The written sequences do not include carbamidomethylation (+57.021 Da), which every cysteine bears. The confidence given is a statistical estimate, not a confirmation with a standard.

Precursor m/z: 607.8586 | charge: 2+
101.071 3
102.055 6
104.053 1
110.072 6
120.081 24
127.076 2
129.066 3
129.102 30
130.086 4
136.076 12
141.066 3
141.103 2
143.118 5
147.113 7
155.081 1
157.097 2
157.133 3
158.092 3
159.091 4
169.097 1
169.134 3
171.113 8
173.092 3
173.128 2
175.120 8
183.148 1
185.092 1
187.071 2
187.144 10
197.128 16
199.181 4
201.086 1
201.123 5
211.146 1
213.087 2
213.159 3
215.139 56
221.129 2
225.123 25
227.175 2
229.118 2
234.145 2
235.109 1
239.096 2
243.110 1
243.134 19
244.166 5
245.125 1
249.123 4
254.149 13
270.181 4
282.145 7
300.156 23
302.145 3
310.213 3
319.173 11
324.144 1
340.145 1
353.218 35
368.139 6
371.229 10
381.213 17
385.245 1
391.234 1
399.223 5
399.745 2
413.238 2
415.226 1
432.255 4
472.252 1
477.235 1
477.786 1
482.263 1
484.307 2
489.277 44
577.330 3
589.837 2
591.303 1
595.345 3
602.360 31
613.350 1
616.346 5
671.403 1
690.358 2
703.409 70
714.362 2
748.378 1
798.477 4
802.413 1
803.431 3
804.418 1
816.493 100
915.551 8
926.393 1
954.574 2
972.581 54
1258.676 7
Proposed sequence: ELGVLTLGIGSR 99%
Modifications: none; Calculated monoisotopic mass: 1213.7030 Da; Precursor mass error: -0.3 ppm; Intensity explained: 69%; Backbone bonds with an ion: 9 of 11; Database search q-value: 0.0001; Protein: Uncharacterized protein col6a3 isoform X1 (col6a3, A0AC58GGD6); Order not fixed by the main ion series: E1-L2, G10-S11
Peak annotations:
102.06,a1
129.10,internal GV-CO
143.12,internal LG-CO
157.10,internal GV
158.09,y1-NH3
171.11,internal LG
175.12,y1
213.16,internal VL
215.14,a2
225.12,b2-H2O
243.13,b2
245.13,y2-NH3
270.18,internal LGV
282.15,b3-H2O
300.16,b3
302.15,y3-NH3
319.17,y3
371.23,a4
381.21,b4-H2O
385.25,internal LTLG
399.22,b4
399.75,y8-H2O 2+
415.23,y4-NH3
432.26,y4
472.25,y5-NH3
477.79,y10-H2O 2+
489.28,y5
595.35,b6-H2O
602.36,y6
613.35,b6
703.41,y7
798.48,y8-H2O
816.49,y8
954.57,y10-H2O
972.58,y10

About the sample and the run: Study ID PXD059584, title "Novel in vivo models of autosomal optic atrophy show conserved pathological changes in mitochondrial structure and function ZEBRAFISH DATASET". The sample under study is from Danio rerio. Experimental condition: material: larval heads. The proteins underwent trypsin digestion. The mass spectrometer was Q Exactive. Peaks come from MaxQuant's processed lists, in which most multiply charged fragments are given as 1+.